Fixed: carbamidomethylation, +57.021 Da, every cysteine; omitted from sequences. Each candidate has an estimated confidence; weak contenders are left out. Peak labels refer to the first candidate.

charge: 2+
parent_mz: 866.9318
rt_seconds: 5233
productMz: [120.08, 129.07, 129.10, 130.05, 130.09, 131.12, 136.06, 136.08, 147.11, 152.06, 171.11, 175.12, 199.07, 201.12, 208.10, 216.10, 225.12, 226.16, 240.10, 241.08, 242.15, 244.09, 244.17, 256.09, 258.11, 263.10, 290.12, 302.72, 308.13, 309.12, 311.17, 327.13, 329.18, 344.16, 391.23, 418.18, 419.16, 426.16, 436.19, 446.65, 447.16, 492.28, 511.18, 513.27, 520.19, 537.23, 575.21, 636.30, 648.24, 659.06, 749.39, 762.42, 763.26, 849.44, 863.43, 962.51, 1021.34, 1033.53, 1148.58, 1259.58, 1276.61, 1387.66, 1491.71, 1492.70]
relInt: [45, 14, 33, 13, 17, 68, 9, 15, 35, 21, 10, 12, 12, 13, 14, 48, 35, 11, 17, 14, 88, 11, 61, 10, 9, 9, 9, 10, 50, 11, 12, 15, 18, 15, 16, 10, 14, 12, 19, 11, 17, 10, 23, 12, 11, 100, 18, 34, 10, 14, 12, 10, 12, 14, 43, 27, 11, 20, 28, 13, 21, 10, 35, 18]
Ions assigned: y_1 +K at 147.11 | y_3 +Q[Deamidated]C at 436.19 | y_4 +T at 537.23 | y_5 +V at 636.30 | y_6 +L at 749.39 | y_7 +N at 863.43 | y_8 +V at 962.51 | y_9 +A at 1033.53 | y_10 +D at 1148.58 | y_11 +Q at 1276.61 | y_13 +SQ at 1491.71 | b_2 +LQ at 242.15 | b_3 +S at 329.18 | y_1-H2O at 129.10 | y_1-NH3 at 130.09 | y_2-NH3 at 290.12 | y_3-H2O at 418.18 | y_3-NH3 at 419.16 | y_11-NH3 at 1259.58 | y_12-NH3 at 1387.66 | b_2-NH3 at 225.12 | b_3-H2O at 311.17 | internal AV at 171.11 | internal VT at 201.12 | internal QS at 216.10 | internal QD at 244.09 | internal QSQ at 344.16
Peptide: LQSQQDAVNLVTQ[Deamidated]CK, very high, 99%
Chemical formula: C71H121N21O27S
Theoretical neutral mass: 1731.8461 Da
Mass error: +1.7 ppm
Share of listed intensity explained: 53%
Bonds covered: 12 of 14
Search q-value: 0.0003
From protein: 26S proteasome non-ATPase regulatory subunit 4 (rpn-10, O61742)
Residues whose order the peaks leave open: L1-Q2, Q13-C14

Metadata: The study's record names Caenorhabditis elegans and Homo sapiens. The digesting enzyme was trypsin. How were the spectra acquired? On Q Exactive HF, using HCD.